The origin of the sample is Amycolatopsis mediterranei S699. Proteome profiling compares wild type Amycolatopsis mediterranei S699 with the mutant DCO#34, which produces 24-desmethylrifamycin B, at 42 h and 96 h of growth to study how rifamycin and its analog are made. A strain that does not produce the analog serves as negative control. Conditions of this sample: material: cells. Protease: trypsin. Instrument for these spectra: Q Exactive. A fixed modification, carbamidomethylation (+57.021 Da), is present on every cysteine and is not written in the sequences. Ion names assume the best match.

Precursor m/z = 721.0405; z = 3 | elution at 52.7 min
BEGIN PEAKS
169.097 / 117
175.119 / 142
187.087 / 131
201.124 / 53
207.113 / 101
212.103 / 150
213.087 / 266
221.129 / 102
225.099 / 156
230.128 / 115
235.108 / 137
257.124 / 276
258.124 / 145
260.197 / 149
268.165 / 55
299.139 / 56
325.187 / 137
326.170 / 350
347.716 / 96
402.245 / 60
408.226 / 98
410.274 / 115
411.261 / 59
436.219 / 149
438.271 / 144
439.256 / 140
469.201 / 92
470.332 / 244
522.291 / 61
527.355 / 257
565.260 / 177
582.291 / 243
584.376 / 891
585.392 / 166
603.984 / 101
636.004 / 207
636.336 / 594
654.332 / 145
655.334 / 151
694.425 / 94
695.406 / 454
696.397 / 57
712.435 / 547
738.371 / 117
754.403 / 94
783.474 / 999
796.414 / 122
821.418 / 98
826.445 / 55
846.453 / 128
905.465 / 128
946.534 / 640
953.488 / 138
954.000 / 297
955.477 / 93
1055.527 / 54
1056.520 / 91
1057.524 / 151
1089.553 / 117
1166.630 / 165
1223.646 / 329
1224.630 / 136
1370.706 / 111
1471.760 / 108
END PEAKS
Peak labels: 175.119 y1 +R, 402.245 y3 +NL, 654.332 y5 +HD, 953.488 y8 +EAV, 258.124 b2 +AW, 230.128 a2
Best match: AWPPALSAAELTEAVHDNLR
Confidence: 0.90
PTMs: none | Mass error: +1.5 ppm | Matched intensity: 6% | Bond coverage: 5 of 19 | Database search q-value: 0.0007 | Protein: Oxidoreductase (RAM_41750, A0A9R0P5V8) | Protein positions: 97-116 | Neutral mass: 2160.100 Da | Stretches of unproven order: A1-W2, P3-T12, E13-V15, H16-D17, N18-L19